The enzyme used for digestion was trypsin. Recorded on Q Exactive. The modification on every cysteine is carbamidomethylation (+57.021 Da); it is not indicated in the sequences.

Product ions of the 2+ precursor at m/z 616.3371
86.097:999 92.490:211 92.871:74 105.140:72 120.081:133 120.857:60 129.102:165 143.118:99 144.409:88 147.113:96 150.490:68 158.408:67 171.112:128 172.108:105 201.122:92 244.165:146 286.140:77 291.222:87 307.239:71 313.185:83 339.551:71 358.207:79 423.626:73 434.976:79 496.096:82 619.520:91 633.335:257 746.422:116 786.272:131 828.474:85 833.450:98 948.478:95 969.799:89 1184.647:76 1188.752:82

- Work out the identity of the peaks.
  y1 +K = 147.113, y2 +P = 244.165, y3 +N = 358.207, y6 +GAF = 633.335, y7 +L = 746.422, y8 +S = 833.450, y9 +D = 948.478, b2 +LG = 171.112, y1-H2O = 129.102, a2 = 143.118, internal SL = 201.122, internal GLD = 286.140, Imm-L/I = 86.097, Imm-F = 120.081

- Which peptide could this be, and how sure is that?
  LGLDSLGAFNPK
P(correct): 99%